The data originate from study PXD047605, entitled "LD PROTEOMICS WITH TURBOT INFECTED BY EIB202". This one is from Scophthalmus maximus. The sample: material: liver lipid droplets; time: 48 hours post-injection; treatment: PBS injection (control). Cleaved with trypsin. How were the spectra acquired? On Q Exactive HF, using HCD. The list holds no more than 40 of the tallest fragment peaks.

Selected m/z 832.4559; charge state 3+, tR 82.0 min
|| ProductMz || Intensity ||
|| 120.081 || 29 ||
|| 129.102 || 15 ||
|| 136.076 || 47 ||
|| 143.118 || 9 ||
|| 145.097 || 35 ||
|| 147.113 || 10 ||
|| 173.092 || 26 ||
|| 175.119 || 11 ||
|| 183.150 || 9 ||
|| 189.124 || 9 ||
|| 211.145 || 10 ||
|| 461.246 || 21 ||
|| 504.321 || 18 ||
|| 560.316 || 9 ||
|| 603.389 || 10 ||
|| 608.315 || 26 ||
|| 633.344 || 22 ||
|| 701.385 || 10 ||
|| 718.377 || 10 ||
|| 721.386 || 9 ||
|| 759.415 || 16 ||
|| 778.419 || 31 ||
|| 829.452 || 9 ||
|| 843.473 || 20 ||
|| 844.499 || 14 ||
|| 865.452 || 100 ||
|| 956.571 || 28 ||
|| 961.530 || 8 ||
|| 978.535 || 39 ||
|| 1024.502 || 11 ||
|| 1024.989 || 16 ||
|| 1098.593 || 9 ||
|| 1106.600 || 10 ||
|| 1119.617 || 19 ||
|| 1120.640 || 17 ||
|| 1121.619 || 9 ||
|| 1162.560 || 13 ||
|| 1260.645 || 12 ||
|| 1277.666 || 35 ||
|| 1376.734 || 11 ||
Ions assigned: {"175.119": "y1 +R", "461.246": "y4 +GTQ", "608.315": "y5 +F", "721.386": "y6 +L", "778.419": "y7 +G", "865.452": "y8 +S", "978.535": "y9 +I", "1106.600": "y10 +Q", "1277.666": "y12 +GN", "1376.734": "y13 +V", "633.344": "b5", "843.473": "b7 +PL", "956.571": "b8 +L", "1119.617": "b9 +Y", "560.316": "b9++", "759.415": "b13++", "1260.645": "y12-NH3", "183.150": "internal-PL-CO", "211.145": "internal-PL", "120.081": "imm F", "136.076": "imm Y"}
Shortlist:
#1 KM[Oxidation]FPLPLLYVGNQISGLFGTQR, probability 99%
Modifications: oxidation on M2
Explained intensity: 66%
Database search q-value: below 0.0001
Precursor neutral mass: 2494.346 Da